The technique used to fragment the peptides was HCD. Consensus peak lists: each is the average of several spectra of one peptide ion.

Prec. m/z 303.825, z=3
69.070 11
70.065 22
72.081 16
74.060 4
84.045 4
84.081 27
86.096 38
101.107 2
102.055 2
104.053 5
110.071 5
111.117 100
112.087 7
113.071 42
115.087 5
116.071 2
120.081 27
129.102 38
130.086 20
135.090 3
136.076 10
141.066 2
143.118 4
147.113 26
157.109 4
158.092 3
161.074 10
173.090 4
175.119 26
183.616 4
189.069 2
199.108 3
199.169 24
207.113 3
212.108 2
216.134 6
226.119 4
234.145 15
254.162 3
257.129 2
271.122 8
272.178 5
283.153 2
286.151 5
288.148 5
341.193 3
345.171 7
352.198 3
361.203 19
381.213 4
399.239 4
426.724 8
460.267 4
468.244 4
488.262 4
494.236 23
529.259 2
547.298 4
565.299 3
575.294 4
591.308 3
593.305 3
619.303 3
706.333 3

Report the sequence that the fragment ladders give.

For precursor m/z 303.825 and charge 3+: neutral mass 908.453 Da.

y-ion series, C-terminus onward, starting at 19.018 (water plus a proton):
y1 147.113: +128.095 = K
y2 234.145: +87.032 = S
y3 381.213: +147.068 = F
y4 468.244: +87.031 = S
y5 565.299: +97.055 = P
Remainder from the last y ion to MH+: 344.16 = an unassigned stretch

In the b series, reading runs from the N-terminus and begins at a proton (1.007):
b2 189.069: +188.062 = maybe G + M, or S + T; order not shown
b3 345.171: +156.102 = R
b5 529.259: +184.088 = maybe P + S; order not shown
Difference between MH+ less water and the last b ion: 362.19 = an unassigned stretch

Partial sequence: {188.062}RPSFSK.

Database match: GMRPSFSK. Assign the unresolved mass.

Gap 188.062 -> GM (188.062)
Peptide mass: 908.454 Da (calculated).

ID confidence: 99%
Labelled peaks: imm. P (70.065), y1++ (74.060), imm. K-NH3 (84.081), imm. K (101.107), imm. M (104.053), imm. R-NH3 (112.087), imm. F (120.081), y1-H2O (129.102), y1-NH3 (130.086), y1 (147.113), a2 (161.074), b3++ (173.090), b2 (189.069), y2-H2O (216.134), y2 (234.145), y5++ (283.153), internal RPS (341.193), b3 (345.171), y6-H2O++ (352.198), y6++ (361.203), y3 (381.213), y7++ (426.724), y4 (468.244), internal RPSF (488.262), b5 (529.259), y5 (565.299)